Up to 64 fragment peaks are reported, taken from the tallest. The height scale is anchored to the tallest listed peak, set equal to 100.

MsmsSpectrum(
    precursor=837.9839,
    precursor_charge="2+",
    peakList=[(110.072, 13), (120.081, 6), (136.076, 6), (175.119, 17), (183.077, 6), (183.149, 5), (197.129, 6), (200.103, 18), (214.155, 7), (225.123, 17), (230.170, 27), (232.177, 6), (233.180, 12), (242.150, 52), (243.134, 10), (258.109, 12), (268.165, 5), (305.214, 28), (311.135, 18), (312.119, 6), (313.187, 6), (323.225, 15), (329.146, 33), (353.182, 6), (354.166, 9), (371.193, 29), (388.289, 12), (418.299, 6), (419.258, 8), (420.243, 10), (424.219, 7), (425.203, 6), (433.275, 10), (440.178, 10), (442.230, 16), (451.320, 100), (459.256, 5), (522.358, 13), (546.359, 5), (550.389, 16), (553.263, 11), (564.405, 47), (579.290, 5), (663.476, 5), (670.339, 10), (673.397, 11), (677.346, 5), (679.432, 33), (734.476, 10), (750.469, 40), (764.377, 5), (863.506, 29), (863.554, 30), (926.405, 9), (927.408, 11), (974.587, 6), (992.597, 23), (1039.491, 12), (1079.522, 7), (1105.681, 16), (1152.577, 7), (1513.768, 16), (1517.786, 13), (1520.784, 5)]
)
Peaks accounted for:
| m/z | ion |
|---|---|
| 451.320 | y1 |
| 564.405 | y2 |
| 679.432 | y3 |
| 750.469 | y4 |
| 863.554 | y5 |
| 992.597 | y6 |
| 1105.681 | y7 |
| 242.150 | b2 |
| 371.193 | b3 |
| 442.230 | b4 |
| 974.587 | y6-H2O |
| 225.123 | b2-NH3 |
| 353.182 | b3-H2O |
| 354.166 | b3-NH3 |
| 424.219 | b4-H2O |
| 425.203 | b4-NH3 |
| 553.263 | b5-NH3 |
| 214.155 | a2 |
| 200.103 | int AQ |
| 243.134 | int LE |
| 258.109 | int QE |
| 311.135 | int QEA-H2O |
| 313.187 | int AQL |
| 329.146 | int QEA |
| 305.214 | whole tag |
Best match: LQEAQLELADIK(+304.21)
Reliability: 99%
Modifications: a TMTpro tag on K12
Calculated mass: 1673.9524 Da
Explained intensity: 60%
Bond coverage: 10 of 11
Species: Homo sapiens
Measured neutral mass: 1673.953 Da

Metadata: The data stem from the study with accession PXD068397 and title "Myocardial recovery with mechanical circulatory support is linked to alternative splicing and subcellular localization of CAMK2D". The sample comes from Homo sapiens. The protease used was trypsin. Spectra from Q Exactive HF-X. Fragment m/z values are singly charged equivalents where a charge could be assigned, and as recorded otherwise.